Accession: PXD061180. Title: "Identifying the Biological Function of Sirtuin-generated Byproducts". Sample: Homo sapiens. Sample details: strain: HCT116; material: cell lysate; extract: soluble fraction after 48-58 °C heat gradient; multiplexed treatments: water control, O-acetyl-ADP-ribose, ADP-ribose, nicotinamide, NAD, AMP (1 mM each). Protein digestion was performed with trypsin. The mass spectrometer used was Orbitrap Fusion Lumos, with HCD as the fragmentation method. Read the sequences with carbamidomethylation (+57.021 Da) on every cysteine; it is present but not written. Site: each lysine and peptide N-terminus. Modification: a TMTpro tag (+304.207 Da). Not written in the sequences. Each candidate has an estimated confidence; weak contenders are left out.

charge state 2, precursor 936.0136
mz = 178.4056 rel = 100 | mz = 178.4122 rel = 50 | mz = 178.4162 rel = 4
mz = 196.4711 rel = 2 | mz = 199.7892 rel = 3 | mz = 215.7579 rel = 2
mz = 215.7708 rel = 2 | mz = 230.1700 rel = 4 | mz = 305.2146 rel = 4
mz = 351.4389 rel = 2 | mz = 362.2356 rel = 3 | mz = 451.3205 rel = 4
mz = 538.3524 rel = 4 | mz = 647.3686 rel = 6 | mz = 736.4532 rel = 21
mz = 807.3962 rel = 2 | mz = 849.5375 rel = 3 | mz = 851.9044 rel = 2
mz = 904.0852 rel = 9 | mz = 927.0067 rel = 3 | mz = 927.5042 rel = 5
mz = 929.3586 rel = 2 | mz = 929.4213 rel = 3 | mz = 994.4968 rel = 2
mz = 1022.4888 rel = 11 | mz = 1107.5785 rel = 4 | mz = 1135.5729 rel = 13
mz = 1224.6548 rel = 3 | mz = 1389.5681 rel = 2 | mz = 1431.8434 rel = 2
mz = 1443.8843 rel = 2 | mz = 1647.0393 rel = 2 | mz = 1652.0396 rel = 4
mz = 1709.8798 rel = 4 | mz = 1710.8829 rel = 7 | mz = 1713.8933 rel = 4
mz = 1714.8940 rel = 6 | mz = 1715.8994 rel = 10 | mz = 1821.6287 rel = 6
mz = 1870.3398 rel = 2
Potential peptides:
1) GIGDCTNLPTSK: very high
Modified residues: only the fixed ones
Monoisotopic mass: 1870.0115 Da
Explained intensity: 27%
Cleavages seen: 7 of 11
From protein: Sulfide:quinone oxidoreductase, mitochondrial (SQOR, Q9Y6N5)
Species: Homo sapiens
Observed mass: 1870.013 Da
Identified fragments:
| m/z | ion |
|---|---|
| 305.21 | tag ion |
| 362.24 | b1 |
| 451.32 | y1 |
| 538.35 | y2 |
| 647.37 | b4 |
| 736.45 | y4 |
| 807.40 | b5 |
| 849.54 | y5 |
| 927.01 | precursor-H2O++ |
| 927.50 | precursor-NH3++ |
| 994.50 | a7 |
| 1022.49 | b7 |
| 1107.58 | a8 |
| 1135.57 | b8 |
| 1224.65 | y8 |